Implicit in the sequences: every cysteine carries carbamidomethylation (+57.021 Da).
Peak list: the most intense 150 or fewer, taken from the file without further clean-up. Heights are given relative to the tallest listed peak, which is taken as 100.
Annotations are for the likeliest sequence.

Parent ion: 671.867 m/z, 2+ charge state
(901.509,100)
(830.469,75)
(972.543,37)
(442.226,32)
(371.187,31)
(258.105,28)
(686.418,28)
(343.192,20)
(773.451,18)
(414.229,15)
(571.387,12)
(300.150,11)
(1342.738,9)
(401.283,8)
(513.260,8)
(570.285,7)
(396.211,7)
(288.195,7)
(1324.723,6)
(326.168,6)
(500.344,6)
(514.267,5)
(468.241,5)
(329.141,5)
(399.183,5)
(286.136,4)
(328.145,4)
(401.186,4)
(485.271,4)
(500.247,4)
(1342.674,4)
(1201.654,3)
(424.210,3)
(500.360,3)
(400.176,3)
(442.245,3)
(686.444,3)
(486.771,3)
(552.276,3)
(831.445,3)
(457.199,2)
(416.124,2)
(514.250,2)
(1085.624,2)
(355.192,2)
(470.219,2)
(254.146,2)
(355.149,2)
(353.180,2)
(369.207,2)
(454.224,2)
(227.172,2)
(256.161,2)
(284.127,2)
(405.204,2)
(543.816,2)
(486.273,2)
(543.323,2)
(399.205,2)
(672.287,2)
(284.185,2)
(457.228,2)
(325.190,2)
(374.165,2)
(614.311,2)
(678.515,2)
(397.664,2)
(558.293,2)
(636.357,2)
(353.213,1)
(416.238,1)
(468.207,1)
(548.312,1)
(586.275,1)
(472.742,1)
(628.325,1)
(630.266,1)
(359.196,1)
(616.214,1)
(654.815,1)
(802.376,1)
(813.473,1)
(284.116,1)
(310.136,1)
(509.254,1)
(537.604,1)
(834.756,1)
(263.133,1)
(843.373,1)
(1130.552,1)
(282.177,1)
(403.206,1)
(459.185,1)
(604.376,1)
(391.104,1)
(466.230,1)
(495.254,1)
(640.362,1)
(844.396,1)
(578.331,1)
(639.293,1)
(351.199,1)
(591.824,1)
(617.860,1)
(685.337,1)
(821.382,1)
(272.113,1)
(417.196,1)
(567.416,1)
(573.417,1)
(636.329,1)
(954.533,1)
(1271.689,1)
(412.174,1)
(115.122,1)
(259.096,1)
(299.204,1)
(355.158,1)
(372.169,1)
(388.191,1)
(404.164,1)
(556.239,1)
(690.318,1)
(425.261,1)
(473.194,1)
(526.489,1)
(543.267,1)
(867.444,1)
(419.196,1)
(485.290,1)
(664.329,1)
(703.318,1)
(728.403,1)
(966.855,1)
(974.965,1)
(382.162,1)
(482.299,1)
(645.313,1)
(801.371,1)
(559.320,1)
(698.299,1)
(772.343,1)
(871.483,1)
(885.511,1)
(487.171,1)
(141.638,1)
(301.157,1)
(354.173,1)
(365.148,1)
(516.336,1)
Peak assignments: internal-IL at 227.172, b3 at 258.105, internal-DAV at 286.136, b4-H2O at 353.180, b4 at 371.187, y3 at 401.283, a5 at 414.229, b5-H2O at 424.210, b5 at 442.226, y9-H2O^2 at 442.245, a6 at 485.271, a6 isotope at 486.273, y10^2 at 486.771, b6-H2O at 495.254, y4 at 500.360, b6 at 513.260, b6 isotope at 514.267, y11^2 at 543.323, b7-H2O at 552.276, b7 at 570.285, y5 at 571.387, y12-H2O^2 at 591.824, y13^2 at 636.357, y6 at 686.418, b9 at 772.343, y7 at 773.451, y8 at 830.469, b10 at 843.373, y9 at 901.509, y10-H2O at 954.533, y10 at 972.543, y11 at 1085.624, y13 at 1271.689
Leading candidate: AADLAAGSDAVILR, confident
Formula: C57H99N17O20; Calculated monoisotopic mass: 1341.7252 Da; Explained intensity: 65%; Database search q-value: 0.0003; Peptide ends: one end was not made by the enzyme

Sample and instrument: Proteins were subjected to digestion with trypsin.